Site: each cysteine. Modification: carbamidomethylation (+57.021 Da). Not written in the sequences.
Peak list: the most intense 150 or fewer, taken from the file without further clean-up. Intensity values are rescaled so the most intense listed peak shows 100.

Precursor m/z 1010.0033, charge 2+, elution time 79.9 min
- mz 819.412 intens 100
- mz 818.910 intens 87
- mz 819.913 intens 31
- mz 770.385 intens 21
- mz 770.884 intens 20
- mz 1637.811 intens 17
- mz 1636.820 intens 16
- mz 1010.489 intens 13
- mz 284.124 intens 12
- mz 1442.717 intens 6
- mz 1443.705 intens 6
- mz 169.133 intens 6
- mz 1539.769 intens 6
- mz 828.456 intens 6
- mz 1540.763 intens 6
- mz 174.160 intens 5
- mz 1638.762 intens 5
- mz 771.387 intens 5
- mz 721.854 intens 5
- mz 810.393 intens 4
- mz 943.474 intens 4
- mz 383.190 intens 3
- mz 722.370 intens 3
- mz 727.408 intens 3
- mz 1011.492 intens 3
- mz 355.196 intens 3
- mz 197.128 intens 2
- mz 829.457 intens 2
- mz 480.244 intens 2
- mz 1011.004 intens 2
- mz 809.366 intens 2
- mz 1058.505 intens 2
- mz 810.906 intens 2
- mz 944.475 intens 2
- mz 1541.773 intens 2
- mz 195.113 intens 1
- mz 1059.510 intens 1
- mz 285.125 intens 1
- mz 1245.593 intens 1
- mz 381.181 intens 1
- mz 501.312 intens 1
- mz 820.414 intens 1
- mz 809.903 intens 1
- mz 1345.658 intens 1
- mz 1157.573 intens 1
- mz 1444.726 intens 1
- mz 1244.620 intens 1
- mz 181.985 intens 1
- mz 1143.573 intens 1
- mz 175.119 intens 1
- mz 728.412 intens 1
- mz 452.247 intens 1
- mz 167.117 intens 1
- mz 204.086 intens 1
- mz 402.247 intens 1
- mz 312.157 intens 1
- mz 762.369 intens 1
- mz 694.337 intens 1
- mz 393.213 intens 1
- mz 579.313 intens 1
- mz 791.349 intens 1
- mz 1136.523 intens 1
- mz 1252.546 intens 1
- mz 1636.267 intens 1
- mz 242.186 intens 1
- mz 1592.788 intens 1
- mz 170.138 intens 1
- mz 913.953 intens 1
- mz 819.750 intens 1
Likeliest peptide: ADPVPPPTSVDDTPEVLNR
Confidence: secure, 99%
Next best: none found
Mods: none | Share of listed intensity explained: 87% | Backbone bonds with an ion: 14 of 18 | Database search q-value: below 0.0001 | Protein's organism: Cricetulus griseus | Residues the ladder does not order: A1-P3, P14-E15, L17-N18
Assigned peaks: 175.119 = y1; 402.247 = y3; 501.312 = y4; 727.408 = y6; 828.456 = y7; 943.474 = y8; 1058.505 = y9; 1157.573 = y10; 1244.620 = y11; 1345.658 = y12; 1442.717 = y13; 721.854 = y13²⁺; 1539.769 = y14; 770.385 = y14²⁺; 1636.820 = y15; 818.910 = y15²⁺; 284.124 = b3; 383.190 = b4; 480.244 = b5; 809.903 = y15-H2O²⁺; 810.393 = y15-NH3²⁺; 355.196 = a4; 452.247 = a5; 167.117 = int PP-CO; 169.133 = int PV-CO; 195.113 = int PP; 197.128 = int PV; 312.157 = int DPV; 393.213 = int PPPT; 579.313 = int PPPTSV; 170.138 = int PV-CO iso1; 285.125 = b3 iso1; 728.412 = y6 iso1; 770.884 = y14²⁺ iso1; 771.387 = y14²⁺ iso2; 819.412 = y15²⁺ iso1; 819.913 = y15²⁺ iso2; 820.414 = y15²⁺ iso3; 829.457 = y7 iso1; 944.475 = y8 iso1; 1059.510 = y9 iso1; 1540.763 = y14 iso1; 1541.773 = y14 iso2; 1637.811 = y15 iso1

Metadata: Organism of origin: Cricetulus griseus. Recorded for this sample: strain: CHO-K1 (monoclonal antibody producing); material: cells; medium: SFM-II; treatment: temperature shift to 31 °C. Peptides were produced with trypsin as the protease. Instrument used: Orbitrap Eclipse. Fragmentation used: HCD.